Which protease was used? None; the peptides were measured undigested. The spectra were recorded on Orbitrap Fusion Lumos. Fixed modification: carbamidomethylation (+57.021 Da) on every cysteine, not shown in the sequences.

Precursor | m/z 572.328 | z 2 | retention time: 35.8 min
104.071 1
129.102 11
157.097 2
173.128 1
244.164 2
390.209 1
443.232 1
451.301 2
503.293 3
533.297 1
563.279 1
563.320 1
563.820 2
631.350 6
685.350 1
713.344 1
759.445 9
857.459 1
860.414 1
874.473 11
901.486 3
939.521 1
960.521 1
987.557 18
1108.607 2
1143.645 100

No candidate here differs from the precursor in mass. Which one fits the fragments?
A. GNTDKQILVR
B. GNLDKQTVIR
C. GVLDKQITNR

C, namely GVLDKQITNR. Ion matches (b and y): 0 for A, 0 for B and 7 for C.

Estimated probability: 99%
Fragment assignments: 1143.645 is parent, 987.557 is y8, 129.102 is a2, 874.473 is y7, 759.445 is y6, 631.350 is y5, 503.293 is y4, 157.097 is b2, 390.209 is y3, 563.320 is parent-18^2+